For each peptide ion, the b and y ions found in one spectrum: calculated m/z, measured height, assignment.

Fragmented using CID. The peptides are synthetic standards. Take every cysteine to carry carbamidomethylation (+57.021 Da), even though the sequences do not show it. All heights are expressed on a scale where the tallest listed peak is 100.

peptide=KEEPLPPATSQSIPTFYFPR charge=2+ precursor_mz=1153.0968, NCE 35
387.187, 2 = b3
419.240, 4 = y3
582.303, 6 = y4
597.324, 16 = b5
694.377, 3 = b6
729.372, 3 = y5
806.412, 1 = y14^2
830.420, 1 = y6
854.938, 100 = y15^2
862.467, 4 = b8
911.480, 2 = y16^2
927.472, 67 = y7
960.007, 6 = y17^2
963.515, 5 = b9
1024.528, 3 = y18^2
1040.556, 8 = y8
1050.547, 2 = b10
1089.049, 2 = y19^2
1127.588, 9 = y9
1178.605, 2 = b11
1255.647, 5 = y10
1265.637, 2 = b12
1342.679, 17 = y11
1378.721, 26 = b13
1443.727, 14 = y12
1514.764, 4 = y13
1576.822, 1 = b15
1611.817, 18 = y14
1708.869, 91 = y15
1723.890, 2 = b16
1821.953, 2 = y16
1886.953, 3 = b17
1919.006, 10 = y17

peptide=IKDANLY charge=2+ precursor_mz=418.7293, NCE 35
182.081, 61 = y1
242.186, 14 = b2
295.165, 14 = y2
328.192, 9 = b6^2
357.213, 1 = b3
409.208, 97 = y3
428.250, 4 = b4
480.245, 1 = y4
542.293, 11 = b5
595.272, 11 = y5
655.377, 100 = b6
723.367, 11 = y6

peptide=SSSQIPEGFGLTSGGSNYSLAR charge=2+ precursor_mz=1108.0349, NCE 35
359.240, 1 = y3
390.162, 4 = b4
446.272, 6 = y4
503.246, 17 = b5
600.299, 1 = b6
609.336, 3 = y5
641.823, 2 = y13^2
715.357, 1 = y14^2
723.378, 5 = y6
729.341, 4 = b7
743.868, 4 = y15^2
786.363, 3 = b8
808.389, 1 = y16^2
810.410, 5 = y7
856.916, 100 = y17^2
867.432, 6 = y8
913.458, 21 = y18^2
924.453, 14 = y9
933.431, 11 = b9
977.487, 7 = y19^2
990.453, 4 = b10
1011.485, 23 = y10
1064.519, 7 = y21^2
1112.533, 4 = y11
1204.584, 6 = b12
1225.617, 5 = y12
1282.639, 31 = y13
1291.616, 3 = b13
1348.638, 2 = b14
1405.659, 1 = b15
1429.707, 6 = y14
1486.729, 14 = y15
1492.691, 1 = b16
1606.734, 2 = b17
1615.771, 2 = y16
1712.824, 93 = y17
1769.798, 2 = b18
1825.908, 1 = y18

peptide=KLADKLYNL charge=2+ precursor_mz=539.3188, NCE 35
242.186, 11 = b2
246.145, 17 = y2
278.676, 3 = b5^2
313.223, 8 = b3
409.208, 11 = y3
416.750, 6 = b7^2
428.250, 31 = b4
473.771, 23 = b8^2
475.271, 2 = y8^2
522.292, 16 = y4
556.345, 10 = b5
650.387, 23 = y5
669.429, 19 = b6
765.414, 17 = y6
832.493, 41 = b7
836.451, 100 = y7
946.536, 2 = b8
949.535, 86 = y8

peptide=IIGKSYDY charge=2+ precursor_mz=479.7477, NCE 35
182.081, 4 = y1
227.175, 23 = b2
297.108, 2 = y2
389.211, 2 = b7^2
423.206, 1 = y7^2
662.387, 2 = b6
732.320, 100 = y6
777.414, 9 = b7
845.404, 6 = y7

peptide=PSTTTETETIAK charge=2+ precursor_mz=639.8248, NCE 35
185.092, 6 = b2
218.150, 13 = y2
286.140, 6 = b3
331.234, 15 = y3
387.187, 10 = b4
432.282, 25 = y4
446.735, 2 = y8^2
488.235, 8 = b5
497.259, 2 = y9^2
547.782, 4 = y10^2
561.324, 19 = y5
591.298, 27 = y11^2
617.278, 37 = b6
662.372, 52 = y6
718.325, 4 = b7
791.415, 73 = y7
847.368, 10 = b8
892.462, 100 = y8
948.416, 17 = b9
993.510, 69 = y9
1061.500, 4 = b10
1094.558, 90 = y10
1132.537, 13 = b11
1181.590, 52 = y11

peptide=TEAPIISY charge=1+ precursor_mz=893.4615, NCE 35
302.135, 3 = b3
382.197, 3 = y3
399.187, 3 = b4
512.271, 24 = b5
592.334, 82 = y5
625.356, 100 = b6
663.371, 36 = y6
712.388, 44 = b7

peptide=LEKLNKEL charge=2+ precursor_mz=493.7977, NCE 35
243.134, 44 = b2
261.145, 3 = y2
363.729, 14 = b6^2
371.229, 7 = b3
372.734, 61 = y6^2
389.239, 8 = y3
428.250, 100 = b7^2
437.256, 41 = y7^2
484.313, 45 = b4
503.282, 9 = y4
598.356, 9 = b5
616.366, 28 = y5
726.451, 27 = b6
744.461, 50 = y6
855.493, 7 = b7
873.504, 8 = y7

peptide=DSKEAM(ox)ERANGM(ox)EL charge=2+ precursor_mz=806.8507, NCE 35
460.204, 7 = b4
531.241, 4 = b5
650.281, 4 = y6
676.782, 15 = b12^2
705.821, 19 = y12^2
741.303, 33 = b13^2
749.337, 100 = y13^2
935.425, 11 = y8
963.420, 7 = b8
1034.457, 11 = b9
1082.460, 7 = y9
1148.500, 11 = b10
1153.498, 15 = y10
1282.540, 15 = y11

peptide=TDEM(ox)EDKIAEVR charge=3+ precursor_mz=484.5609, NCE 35
175.119, 4 = y1
217.082, 14 = b2
237.637, 2 = y4^2
274.187, 20 = y2
294.179, 4 = y5^2
346.124, 3 = b3
358.227, 8 = y6^2
403.230, 20 = y3
415.740, 16 = y7^2
433.166, 5 = b7^2
474.267, 48 = y4
493.160, 2 = b4
525.226, 5 = b9^2
553.779, 11 = y9^2
587.351, 11 = y5
589.748, 6 = b10^2
618.300, 100 = y10^2
622.202, 6 = b5
639.282, 2 = b11^2
675.814, 37 = y11^2
715.446, 1 = y6
737.229, 4 = b6
865.324, 8 = b7
978.408, 1 = b8

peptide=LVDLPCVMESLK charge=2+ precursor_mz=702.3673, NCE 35
213.160, 4 = b2
328.187, 26 = b3
347.229, 2 = y3
353.694, 4 = y6^2
441.271, 13 = b4
476.271, 3 = y4
482.236, 11 = y8^2
538.324, 4 = b5
596.291, 2 = y10^2
607.312, 4 = y5
645.825, 2 = y11^2
797.423, 2 = b7
866.411, 3 = y7
928.463, 2 = b8
963.464, 100 = y8
1057.506, 2 = b9
1076.548, 7 = y9
1191.575, 29 = y10
1257.622, 1 = b11

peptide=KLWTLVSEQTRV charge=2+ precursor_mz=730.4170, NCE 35
242.186, 7 = b2
274.187, 3 = y2
371.237, 1 = b6^2
375.235, 5 = y3
414.753, 2 = b7^2
428.266, 14 = b3
503.294, 17 = y4
516.788, 2 = y9^2
529.313, 9 = b4
543.303, 1 = b9^2
609.828, 1 = y10^2
632.336, 22 = y5
642.397, 37 = b5
666.370, 15 = y11^2
671.878, 64 = b11^2
719.368, 89 = y6
741.466, 26 = b6
818.437, 100 = y7
828.498, 11 = b7
931.521, 43 = y8
957.540, 8 = b8
1032.568, 59 = y9
1085.599, 4 = b9
1186.647, 4 = b10
1218.648, 62 = y10
1331.732, 25 = y11

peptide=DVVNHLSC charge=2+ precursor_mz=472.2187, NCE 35
179.048, 34 = y1
215.103, 36 = b2
266.081, 22 = y2
314.171, 8 = b3
315.637, 1 = y5^2
365.171, 25 = y6^2
379.165, 4 = y3
383.198, 2 = b7^2
414.705, 3 = y7^2
428.214, 3 = b4
516.224, 4 = y4
565.273, 5 = b5
630.266, 34 = y5
678.357, 32 = b6
729.335, 100 = y6
765.389, 71 = b7

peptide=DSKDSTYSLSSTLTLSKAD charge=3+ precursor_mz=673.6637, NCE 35
205.082, 3 = y2
333.177, 7 = y3
420.209, 7 = y4
499.227, 3 = b9^2
533.220, 5 = b5
542.743, 4 = b10^2
568.314, 2 = y11^2
586.259, 3 = b11^2
634.341, 11 = y6
636.783, 4 = b12^2
693.325, 7 = b13^2
743.849, 9 = b14^2
747.425, 4 = y7
787.401, 3 = y15^2
797.331, 2 = b7
800.391, 14 = b15^2
843.907, 24 = b16^2
844.915, 6 = y16^2
848.472, 2 = y8
884.363, 1 = b8
907.955, 100 = b17^2
908.962, 23 = y17^2
935.504, 2 = y9
943.473, 98 = b18^2
952.478, 2 = y18^2
997.447, 1 = b9
1084.479, 1 = b10